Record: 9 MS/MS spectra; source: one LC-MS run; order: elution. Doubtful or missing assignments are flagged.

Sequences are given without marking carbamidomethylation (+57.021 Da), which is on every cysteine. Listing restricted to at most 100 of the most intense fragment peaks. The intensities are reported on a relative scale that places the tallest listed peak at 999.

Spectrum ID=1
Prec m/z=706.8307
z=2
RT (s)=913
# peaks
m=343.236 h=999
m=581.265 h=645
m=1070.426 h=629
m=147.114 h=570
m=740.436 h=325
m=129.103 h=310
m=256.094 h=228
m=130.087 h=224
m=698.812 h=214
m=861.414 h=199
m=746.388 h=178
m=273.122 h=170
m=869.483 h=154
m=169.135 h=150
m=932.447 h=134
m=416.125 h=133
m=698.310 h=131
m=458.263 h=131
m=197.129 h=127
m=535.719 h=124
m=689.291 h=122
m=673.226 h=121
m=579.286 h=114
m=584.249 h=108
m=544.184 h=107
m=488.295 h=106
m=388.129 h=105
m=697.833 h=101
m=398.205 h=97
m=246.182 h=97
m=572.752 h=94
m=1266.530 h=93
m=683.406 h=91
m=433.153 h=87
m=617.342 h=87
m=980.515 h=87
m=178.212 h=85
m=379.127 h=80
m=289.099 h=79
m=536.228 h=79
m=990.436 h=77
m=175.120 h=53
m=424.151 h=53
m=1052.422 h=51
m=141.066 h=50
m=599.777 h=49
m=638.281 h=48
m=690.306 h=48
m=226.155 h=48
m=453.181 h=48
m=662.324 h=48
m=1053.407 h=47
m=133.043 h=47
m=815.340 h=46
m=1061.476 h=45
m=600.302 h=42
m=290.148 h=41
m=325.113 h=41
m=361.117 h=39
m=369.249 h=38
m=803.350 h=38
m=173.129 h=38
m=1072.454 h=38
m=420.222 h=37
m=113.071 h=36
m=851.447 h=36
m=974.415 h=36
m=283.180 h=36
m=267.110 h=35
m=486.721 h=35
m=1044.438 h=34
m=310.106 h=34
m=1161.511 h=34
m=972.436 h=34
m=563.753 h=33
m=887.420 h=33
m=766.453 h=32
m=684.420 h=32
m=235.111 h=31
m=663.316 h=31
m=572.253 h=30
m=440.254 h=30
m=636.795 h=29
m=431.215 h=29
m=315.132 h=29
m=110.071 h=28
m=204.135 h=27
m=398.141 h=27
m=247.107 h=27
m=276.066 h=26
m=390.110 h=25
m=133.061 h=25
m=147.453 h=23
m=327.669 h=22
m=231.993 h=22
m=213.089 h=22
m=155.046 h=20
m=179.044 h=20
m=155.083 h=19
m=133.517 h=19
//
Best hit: (+26.02)-GGDCQEGPKDPVK
Confidence: 85%
Marked peaks: 113.07 a2+, 129.10 y1-H2O+, 130.09 y1-NH3+, 133.04 imm C(cam), 141.07 b2+, 147.11 y1+, 155.08 int GP, 169.14 int PV-CO, 197.13 int PV, 213.09 int DP, 226.16 int PK, 246.18 y2+, 256.09 b3+, 276.07 int DC, 283.18 int GPK, 289.10 int CQ, 315.13 int QEG, 343.24 y3+, 388.13 a4+, 398.21 int GPKD, 416.13 b4+, 440.25 y4-H2O+, 458.26 y4+, 535.72 b10++, 536.23 b10++ isotope, 544.18 b5+, 579.29 y10++, 584.25 b11++, 636.80 y11++, 673.23 b6+, 683.41 y6+, 684.42 y6+ isotope, 697.83 prec-H2O++, 698.31 prec-NH3++, 698.81 prec-NH3++ isotope, 740.44 y7+, 869.48 y8+, 980.52 y9-NH3+, 1052.42 b10-H2O+, 1053.41 b10-NH3+, 1070.43 b10+

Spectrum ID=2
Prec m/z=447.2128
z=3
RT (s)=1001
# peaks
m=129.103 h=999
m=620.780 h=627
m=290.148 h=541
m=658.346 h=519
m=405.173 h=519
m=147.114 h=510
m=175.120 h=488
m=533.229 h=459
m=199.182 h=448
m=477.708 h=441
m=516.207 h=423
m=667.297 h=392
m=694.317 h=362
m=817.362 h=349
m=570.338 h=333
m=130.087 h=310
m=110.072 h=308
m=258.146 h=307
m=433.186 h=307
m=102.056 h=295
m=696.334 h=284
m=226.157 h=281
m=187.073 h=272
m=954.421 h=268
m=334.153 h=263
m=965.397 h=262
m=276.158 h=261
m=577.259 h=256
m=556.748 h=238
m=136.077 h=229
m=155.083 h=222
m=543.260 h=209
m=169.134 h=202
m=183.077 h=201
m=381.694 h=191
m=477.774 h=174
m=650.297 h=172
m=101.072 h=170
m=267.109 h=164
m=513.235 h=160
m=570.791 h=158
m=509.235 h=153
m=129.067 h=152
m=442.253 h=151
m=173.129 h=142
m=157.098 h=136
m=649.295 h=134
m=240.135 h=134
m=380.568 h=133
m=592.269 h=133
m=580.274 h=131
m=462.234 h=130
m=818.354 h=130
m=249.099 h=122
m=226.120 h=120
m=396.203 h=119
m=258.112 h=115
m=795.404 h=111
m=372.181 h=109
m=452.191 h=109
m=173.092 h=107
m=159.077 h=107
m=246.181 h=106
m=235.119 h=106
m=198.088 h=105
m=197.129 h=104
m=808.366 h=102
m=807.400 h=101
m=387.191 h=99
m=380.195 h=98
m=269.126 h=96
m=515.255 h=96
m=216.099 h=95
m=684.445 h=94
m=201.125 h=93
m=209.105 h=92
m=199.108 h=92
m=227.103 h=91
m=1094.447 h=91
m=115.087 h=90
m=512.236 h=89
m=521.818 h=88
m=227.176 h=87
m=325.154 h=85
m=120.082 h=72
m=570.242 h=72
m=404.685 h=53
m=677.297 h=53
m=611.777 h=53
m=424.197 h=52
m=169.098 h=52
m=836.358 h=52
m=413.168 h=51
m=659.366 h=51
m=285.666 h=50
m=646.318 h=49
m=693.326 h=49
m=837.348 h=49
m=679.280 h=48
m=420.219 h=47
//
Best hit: VGASAHD(-18.01)DSLEEK
Confidence: 25%
Not ruled out: VGASAHDD(-18.01)SLEEK 25%; VGASAHDDS(-18.01)LEEK 15%; VGASAHDDSLE(-18.01)EK 10%
The fragments leave the site open.
Marked peaks, taking the likeliest candidate: 102.06 imm E, 110.07 imm H, 129.10 a2+, 130.09 y1-NH3+, 147.11 y1+, 157.10 b2+, 198.09 int GAS-H2O, 216.10 int GAS, 258.15 y2-H2O+, 276.16 y2+, 372.18 int LEE, 387.19 y3-H2O+, 413.17 int D(-18.01)DSL, 513.24 y9++, 556.75 y10++, 592.27 y11++, 611.78 y12-H2O++, 620.78 y12++, 817.36 y7+, 818.35 y7+ isotope, 954.42 y8+

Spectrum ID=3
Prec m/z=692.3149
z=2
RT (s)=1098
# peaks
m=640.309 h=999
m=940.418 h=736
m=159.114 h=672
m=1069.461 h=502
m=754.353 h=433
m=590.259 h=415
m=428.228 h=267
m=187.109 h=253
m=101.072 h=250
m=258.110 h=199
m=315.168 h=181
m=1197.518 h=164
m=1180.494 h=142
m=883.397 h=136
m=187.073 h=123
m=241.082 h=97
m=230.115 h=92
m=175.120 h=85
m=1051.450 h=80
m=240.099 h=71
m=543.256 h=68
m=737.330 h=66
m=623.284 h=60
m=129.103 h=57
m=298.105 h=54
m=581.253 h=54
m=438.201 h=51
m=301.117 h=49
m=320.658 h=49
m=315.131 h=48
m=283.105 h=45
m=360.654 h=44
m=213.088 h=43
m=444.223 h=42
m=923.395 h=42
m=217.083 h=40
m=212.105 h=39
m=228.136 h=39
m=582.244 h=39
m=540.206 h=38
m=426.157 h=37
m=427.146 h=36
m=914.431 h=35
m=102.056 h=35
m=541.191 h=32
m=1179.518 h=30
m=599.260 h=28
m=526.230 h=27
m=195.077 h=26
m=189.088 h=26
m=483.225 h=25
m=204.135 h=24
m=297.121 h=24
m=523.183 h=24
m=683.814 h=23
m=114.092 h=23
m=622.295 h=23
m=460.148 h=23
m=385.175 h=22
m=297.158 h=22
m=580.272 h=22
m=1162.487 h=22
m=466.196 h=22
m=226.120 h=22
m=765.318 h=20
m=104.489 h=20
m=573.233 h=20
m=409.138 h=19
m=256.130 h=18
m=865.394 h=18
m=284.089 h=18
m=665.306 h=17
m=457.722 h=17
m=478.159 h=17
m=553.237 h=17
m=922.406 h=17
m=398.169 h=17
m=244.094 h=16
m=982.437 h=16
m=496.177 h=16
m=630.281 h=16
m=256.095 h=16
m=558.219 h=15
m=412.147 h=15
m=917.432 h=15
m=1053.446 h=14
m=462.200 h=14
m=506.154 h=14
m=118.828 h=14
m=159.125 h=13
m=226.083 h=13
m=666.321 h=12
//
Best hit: SVQEGENPDD(-18.01)GVR
Confidence: 85%
Elemental formula: C55H86N18O24
Marked peaks: 101.07 imm Q, 102.06 imm E, 159.11 a2+, 175.12 y1+, 187.07 int EG, 187.11 b2+, 212.11 int NP, 213.09 int PD, 226.08 int EN-H2O, 228.14 int VQ, 230.12 int QE-CO, 240.10 int QE-H2O, 244.09 int EN, 258.11 int QE, 283.11 int GEN-H2O, 297.12 int QEG-H2O, 297.16 b3-H2O+, 301.12 int GEN, 315.13 int QEG, 315.17 b3+, 320.66 y6++, 398.17 int GENP, 428.23 y4+, 462.20 y9-NH3++, 466.20 int PDD(-18.01)GV, 483.23 b5-H2O+, 526.23 y5-NH3+, 543.26 y5+, 590.26 y11-H2O++, 599.26 y11++, 622.30 y6-H2O+, 623.28 y6-NH3+, 630.28 b6+, 640.31 y6+, 737.33 y7-NH3+, 754.35 y7+, 883.40 y8+, 922.41 y9-H2O+, 923.40 y9-NH3+, 940.42 y9+, 1051.45 y10-H2O+, 1069.46 y10+, 1179.52 y11-H2O+, 1180.49 y11-NH3+, 1197.52 y11+

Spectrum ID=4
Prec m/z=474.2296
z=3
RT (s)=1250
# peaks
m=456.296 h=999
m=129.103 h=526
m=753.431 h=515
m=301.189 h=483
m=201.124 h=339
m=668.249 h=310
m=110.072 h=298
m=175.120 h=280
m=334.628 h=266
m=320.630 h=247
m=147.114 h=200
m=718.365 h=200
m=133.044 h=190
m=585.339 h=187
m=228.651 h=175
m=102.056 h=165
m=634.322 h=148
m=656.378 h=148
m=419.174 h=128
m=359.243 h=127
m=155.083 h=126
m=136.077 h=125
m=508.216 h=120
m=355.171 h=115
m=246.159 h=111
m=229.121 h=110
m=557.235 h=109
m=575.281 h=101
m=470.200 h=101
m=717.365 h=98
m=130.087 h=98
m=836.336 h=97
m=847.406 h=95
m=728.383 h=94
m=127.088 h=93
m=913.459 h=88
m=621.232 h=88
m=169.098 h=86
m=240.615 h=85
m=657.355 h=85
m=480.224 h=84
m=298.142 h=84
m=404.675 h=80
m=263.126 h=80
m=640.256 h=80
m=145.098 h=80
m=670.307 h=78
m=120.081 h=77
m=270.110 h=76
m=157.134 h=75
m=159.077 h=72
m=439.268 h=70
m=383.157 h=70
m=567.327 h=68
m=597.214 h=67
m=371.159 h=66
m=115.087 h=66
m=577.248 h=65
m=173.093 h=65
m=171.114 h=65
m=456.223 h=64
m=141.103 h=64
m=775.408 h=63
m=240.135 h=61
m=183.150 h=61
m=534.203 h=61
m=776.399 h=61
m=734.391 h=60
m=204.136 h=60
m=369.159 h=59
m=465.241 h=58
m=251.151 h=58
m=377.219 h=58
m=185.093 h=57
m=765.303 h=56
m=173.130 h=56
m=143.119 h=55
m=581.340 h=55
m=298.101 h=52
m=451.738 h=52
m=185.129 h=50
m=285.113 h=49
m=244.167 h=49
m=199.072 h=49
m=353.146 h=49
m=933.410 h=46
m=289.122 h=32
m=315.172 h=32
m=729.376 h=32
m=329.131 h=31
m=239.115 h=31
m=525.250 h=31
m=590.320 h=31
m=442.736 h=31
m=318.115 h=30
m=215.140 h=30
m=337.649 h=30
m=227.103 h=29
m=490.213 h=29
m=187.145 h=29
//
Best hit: (+26.02)-AGDTHCPAEPLAR
Confidence: 85%
Marked peaks: 102.06 imm E, 110.07 imm H, 127.09 a2+, 133.04 imm C(cam), 141.10 int PA-CO, 155.08 b2+, 157.13 int LA-CO, 169.10 int PA, 175.12 y1+, 185.13 int LA, 227.10 int EP, 228.65 y4++, 239.12 int TH, 246.16 y2+, 270.11 b3+, 298.10 int HC, 298.14 int PAE, 329.13 int CPA, 334.63 b6++, 353.15 b4-H2O+, 359.24 y3+, 371.16 b4+, 377.22 y7++, 383.16 b7++, 439.27 y4-NH3+, 456.30 y4+, 480.22 a5+, 490.21 b5-H2O+, 508.22 b5+, 567.33 y5-H2O+, 585.34 y5+, 640.26 a6+, 656.38 y6+, 668.25 b6+, 753.43 y7+, 765.30 b7+, 836.34 b8+, 913.46 y8+

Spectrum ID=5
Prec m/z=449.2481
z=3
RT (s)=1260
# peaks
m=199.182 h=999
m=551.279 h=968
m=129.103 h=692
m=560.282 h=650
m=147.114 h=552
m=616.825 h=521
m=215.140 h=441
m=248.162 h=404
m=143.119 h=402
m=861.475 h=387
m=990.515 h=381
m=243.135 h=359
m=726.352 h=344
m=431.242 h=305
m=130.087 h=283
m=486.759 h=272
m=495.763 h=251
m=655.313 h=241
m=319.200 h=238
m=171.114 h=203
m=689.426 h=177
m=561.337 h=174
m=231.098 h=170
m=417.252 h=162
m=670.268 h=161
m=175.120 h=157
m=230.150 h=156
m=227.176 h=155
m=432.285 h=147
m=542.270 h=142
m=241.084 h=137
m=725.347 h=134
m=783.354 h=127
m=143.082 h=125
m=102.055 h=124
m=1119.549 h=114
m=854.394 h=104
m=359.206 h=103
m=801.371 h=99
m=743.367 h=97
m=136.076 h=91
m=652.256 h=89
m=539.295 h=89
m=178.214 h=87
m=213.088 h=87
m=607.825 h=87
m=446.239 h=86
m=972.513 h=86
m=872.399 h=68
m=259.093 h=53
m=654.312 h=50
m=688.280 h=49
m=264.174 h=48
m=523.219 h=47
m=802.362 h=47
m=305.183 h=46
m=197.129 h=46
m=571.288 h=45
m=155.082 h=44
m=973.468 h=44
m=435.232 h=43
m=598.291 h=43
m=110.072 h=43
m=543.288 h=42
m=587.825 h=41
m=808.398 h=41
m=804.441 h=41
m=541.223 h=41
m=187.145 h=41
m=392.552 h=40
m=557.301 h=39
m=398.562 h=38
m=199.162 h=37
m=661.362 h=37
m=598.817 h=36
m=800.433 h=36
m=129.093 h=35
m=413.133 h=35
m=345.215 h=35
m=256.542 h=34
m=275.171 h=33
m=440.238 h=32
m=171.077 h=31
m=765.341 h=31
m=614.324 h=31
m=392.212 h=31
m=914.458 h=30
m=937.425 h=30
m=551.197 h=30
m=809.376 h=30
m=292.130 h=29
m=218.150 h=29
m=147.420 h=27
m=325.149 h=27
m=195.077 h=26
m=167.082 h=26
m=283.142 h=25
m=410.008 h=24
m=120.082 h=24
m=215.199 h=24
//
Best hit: IIEEGDKEIATK
Confidence: 99%
Elemental formula: C58H100N14O22
Marked peaks: 102.06 imm E, 129.10 y1-H2O+, 130.09 y1-NH3+, 147.11 y1+, 199.18 a2+, 215.14 int IE-CO, 227.18 b2+, 230.15 y2-H2O+, 231.10 int EE-CO, 241.08 int EE-H2O, 243.14 int IE, 248.16 y2+, 259.09 int EE, 319.20 y3+, 345.22 y6++, 431.24 y8++, 432.29 y4+, 486.76 y9-H2O++, 495.76 y9++, 551.28 y10-H2O++, 560.28 y10++, 561.34 y5+, 607.83 y11-H2O++, 616.83 y11++, 689.43 y6+, 804.44 y7+, 861.48 y8+, 914.46 b8+, 972.51 y9-H2O+, 990.52 y9+, 1119.55 y10+

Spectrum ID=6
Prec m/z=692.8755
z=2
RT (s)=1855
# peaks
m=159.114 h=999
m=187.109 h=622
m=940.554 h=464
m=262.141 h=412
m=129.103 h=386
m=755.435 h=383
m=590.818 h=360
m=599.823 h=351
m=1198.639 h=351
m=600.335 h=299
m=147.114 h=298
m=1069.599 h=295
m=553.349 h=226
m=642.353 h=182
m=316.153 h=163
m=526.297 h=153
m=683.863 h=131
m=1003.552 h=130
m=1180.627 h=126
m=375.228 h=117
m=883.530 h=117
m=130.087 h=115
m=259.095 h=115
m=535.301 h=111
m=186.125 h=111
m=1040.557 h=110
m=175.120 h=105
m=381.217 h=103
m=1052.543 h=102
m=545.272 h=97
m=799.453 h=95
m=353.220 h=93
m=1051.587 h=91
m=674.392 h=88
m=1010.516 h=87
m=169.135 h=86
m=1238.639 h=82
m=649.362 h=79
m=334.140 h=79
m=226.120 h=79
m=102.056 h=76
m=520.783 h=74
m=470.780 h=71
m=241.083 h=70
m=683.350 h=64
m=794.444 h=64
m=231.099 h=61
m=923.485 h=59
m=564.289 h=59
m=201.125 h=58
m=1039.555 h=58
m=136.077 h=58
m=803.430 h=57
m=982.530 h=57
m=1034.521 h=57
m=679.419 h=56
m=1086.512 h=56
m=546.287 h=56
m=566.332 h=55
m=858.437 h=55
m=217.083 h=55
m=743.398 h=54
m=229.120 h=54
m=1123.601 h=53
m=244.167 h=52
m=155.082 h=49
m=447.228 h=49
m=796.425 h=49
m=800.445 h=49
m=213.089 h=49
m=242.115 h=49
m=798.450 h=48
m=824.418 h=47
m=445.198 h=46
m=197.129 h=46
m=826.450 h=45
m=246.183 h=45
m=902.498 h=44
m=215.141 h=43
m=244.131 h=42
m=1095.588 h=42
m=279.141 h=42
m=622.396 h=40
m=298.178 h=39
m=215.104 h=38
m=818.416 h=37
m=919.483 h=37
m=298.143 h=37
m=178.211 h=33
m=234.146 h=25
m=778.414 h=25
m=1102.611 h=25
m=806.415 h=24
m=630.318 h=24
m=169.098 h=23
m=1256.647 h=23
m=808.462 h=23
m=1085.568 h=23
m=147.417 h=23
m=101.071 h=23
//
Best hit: SVEEGKID(-18.01)GIIDK
Confidence: 75%
Marked peaks: 102.06 imm E, 129.10 y1-H2O+, 130.09 y1-NH3+, 147.11 y1+, 159.11 a2+, 169.10 b2-H2O+, 186.13 int GK, 187.11 b2+, 201.13 int VE-CO, 229.12 int VE, 231.10 int EE-CO, 241.08 int EE-H2O, 244.13 y2-H2O+, 259.10 int EE, 262.14 y2+, 298.14 b3-H2O+, 316.15 b3+, 375.23 y3+, 381.22 int ID(-18.01)GI, 445.20 b4+, 470.78 y9++, 526.30 y10-H2O++, 535.30 y10++, 590.82 y11-H2O++, 599.82 y11++, 600.34 y11++ isotope, 630.32 b6+, 642.35 y6+, 649.36 y12++, 683.86 prec-H2O++, 743.40 b7+, 755.44 y7+, 883.53 y8+, 940.55 y9+, 982.53 a10+, 1010.52 b10+, 1051.59 y10-H2O+, 1069.60 y10+, 1123.60 b11+, 1180.63 y11-H2O+, 1198.64 y11+, 1238.64 b12+

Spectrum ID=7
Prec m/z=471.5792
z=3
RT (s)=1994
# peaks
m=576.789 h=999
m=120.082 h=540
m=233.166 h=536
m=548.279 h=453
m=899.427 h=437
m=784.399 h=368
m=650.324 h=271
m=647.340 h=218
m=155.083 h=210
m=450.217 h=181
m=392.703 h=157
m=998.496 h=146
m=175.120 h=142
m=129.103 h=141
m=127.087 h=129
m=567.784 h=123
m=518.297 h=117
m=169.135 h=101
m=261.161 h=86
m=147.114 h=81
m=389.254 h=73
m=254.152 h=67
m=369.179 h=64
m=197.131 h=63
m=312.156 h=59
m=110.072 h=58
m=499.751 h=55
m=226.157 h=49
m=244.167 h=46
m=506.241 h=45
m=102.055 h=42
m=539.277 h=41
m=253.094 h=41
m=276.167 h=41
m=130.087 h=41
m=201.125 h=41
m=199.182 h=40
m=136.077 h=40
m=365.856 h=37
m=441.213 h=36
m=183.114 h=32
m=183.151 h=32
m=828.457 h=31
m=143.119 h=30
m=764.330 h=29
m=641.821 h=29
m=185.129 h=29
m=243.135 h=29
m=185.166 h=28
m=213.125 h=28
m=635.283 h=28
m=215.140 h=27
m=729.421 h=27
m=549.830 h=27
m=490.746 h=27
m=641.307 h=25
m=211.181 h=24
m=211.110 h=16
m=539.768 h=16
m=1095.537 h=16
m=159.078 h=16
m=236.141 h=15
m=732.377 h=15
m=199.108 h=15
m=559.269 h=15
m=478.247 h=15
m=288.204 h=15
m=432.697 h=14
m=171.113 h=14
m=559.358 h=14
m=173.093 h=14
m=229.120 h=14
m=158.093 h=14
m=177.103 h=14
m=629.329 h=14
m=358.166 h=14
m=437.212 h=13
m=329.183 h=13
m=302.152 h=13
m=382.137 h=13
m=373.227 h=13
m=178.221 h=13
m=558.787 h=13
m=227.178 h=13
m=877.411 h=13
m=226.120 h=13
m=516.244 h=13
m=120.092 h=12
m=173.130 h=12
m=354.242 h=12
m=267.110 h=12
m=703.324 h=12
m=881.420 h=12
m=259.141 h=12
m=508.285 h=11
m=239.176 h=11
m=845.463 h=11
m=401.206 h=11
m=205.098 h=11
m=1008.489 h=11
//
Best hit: LFGPVDHEELTR
Confidence: 99%
Elemental formula: C63H97N17O20
Marked peaks: 102.06 imm E, 110.07 imm H, 120.08 imm F, 127.09 int GP-CO, 155.08 int GP, 158.09 y1-NH3+, 169.14 int PV-CO, 175.12 y1+, 177.10 int FG-CO, 197.13 int PV, 205.10 int FG, 215.14 int LT, 233.17 a2+, 243.14 int EL, 253.09 int DH, 254.15 int GPV, 259.14 y2-NH3+, 261.16 b2+, 267.11 int HE, 276.17 y2+, 302.15 int FGP, 312.16 int PVD, 365.86 y9+++, 369.18 int GPVD, 382.14 int DHE, 389.25 y3+, 392.70 y6++, 441.21 y7-H2O++, 450.22 y7++, 490.75 y8-H2O++, 499.75 y8++, 518.30 y4+, 539.28 y9-H2O++, 539.77 y9-NH3++, 548.28 y9++, 567.78 y10-H2O++, 576.79 y10++, 629.33 b6+, 647.34 y5+, 650.32 y11++, 784.40 y6+, 881.42 y7-H2O+, 899.43 y7+, 998.50 y8+

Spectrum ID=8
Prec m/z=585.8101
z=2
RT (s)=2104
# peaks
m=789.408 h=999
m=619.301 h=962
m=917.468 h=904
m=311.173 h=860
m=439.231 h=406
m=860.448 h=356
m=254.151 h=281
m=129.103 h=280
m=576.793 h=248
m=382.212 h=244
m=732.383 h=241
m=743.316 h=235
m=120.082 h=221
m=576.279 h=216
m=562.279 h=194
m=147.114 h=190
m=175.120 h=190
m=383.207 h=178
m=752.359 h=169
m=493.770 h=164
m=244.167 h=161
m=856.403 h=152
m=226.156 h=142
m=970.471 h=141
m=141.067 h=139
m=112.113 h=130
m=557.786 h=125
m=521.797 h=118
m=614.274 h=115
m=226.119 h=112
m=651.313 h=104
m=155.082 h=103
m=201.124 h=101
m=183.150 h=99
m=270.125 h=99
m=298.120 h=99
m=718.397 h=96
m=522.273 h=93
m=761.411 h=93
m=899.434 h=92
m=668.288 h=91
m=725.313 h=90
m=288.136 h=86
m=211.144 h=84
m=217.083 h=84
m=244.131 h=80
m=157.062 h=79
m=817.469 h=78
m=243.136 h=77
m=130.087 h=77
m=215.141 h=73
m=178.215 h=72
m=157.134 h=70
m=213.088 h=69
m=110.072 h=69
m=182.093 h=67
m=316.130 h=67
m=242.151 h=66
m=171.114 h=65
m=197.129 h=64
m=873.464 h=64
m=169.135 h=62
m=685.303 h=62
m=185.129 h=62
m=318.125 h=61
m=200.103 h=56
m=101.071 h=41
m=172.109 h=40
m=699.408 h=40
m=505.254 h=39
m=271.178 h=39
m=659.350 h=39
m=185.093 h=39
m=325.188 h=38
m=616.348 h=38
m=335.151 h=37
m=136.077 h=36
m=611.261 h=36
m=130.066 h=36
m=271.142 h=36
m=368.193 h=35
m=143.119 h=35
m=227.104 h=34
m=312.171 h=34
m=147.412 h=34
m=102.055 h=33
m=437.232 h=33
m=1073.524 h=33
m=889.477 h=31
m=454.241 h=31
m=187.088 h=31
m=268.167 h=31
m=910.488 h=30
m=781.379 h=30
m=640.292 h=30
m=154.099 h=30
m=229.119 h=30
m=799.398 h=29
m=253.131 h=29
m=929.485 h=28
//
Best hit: (+26.02)-GGIGAGLGGGLCR
Confidence: 90%
Marked peaks: 141.07 b2+, 143.12 int GI-CO, 171.11 int GI, 175.12 y1+, 226.16 a3+, 242.15 int IGA, 254.15 b3+, 311.17 b4+, 312.17 b4+ isotope, 318.13 y2-NH3+, 335.15 y2+, 382.21 b5+, 439.23 b6+, 505.25 y4+, 562.28 y5+, 619.30 y6+, 732.38 y7+, 789.41 y8+, 860.45 y9+, 917.47 y10+

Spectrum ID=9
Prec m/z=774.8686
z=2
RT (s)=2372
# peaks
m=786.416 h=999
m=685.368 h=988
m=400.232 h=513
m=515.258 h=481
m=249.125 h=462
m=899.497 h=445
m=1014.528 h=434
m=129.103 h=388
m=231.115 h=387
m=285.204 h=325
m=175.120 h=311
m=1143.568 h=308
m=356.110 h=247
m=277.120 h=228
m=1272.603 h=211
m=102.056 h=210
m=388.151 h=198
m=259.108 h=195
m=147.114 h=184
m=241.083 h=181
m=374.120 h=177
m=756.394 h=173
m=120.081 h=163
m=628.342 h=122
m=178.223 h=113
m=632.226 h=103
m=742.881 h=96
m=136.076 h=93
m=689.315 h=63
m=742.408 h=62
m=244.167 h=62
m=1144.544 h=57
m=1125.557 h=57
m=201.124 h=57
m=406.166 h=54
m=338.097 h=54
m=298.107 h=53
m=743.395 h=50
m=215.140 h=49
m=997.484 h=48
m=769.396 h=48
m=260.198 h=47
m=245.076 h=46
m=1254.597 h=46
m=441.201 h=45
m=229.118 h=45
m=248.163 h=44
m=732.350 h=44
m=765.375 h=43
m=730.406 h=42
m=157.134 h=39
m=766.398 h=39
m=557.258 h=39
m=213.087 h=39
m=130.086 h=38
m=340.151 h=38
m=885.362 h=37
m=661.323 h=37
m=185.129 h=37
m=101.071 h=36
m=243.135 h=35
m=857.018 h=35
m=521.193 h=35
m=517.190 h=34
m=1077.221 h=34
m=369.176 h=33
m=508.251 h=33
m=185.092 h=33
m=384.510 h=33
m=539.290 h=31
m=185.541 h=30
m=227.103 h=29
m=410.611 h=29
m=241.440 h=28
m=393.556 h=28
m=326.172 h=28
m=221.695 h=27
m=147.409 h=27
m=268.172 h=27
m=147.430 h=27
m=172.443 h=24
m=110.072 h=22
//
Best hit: none found

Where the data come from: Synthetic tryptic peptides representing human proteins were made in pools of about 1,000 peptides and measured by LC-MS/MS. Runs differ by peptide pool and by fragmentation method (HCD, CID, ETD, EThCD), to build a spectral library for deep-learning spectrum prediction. Conditions of this sample: run type: standard; material: synthetic tryptic peptide pool. Which instrument and fragmentation? Orbitrap Fusion ETD and HCD. No biological sample was used; the peptides were synthesised.